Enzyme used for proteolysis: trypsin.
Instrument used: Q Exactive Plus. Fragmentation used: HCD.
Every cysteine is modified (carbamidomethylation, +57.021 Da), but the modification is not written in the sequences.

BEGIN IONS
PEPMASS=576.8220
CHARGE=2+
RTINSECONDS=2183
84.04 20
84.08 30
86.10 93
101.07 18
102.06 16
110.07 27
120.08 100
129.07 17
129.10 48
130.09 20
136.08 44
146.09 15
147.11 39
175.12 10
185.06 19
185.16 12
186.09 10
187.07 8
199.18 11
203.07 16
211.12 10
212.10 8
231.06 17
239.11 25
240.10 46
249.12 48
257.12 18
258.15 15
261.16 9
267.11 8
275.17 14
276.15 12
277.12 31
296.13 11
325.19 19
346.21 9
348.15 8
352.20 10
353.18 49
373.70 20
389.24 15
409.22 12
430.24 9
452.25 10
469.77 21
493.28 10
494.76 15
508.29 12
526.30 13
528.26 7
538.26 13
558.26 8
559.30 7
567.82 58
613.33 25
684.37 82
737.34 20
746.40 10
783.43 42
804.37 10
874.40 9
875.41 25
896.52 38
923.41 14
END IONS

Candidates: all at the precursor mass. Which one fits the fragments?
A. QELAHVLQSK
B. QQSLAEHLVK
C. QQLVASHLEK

Candidate C: QQLVASHLEK. Matching the b and y ions to the spectrum gives 1 for A, 3 for B and 9 for C.

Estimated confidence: firm
Marked peaks:
- 84.04: imm. E-H2O
- 84.08: imm. K-NH3
- 86.10: imm. L/I
- 101.07: a1
- 102.06: imm. E
- 110.07: imm. H
- 129.10: y1-H2O
- 130.09: y1-NH3
- 147.11: y1
- 239.11: b2-H2O
- 240.10: b2-NH3
- 257.12: b2
- 258.15: y2-H2O
- 276.15: y2
- 296.13: internal ASH
- 352.20: b3-H2O
- 353.18: b3-NH3
- 373.70: b7-H2O++
- 389.24: y3
- 409.22: internal ASHL
- 430.24: b8-H2O++
- 452.25: b4-NH3
- 494.76: b9-H2O++
- 508.29: y4-H2O
- 526.30: y4
- 567.82: p-H2O++
- 613.33: y5
- 684.37: y6
- 746.40: b7-H2O
- 783.43: y7
- 896.52: y8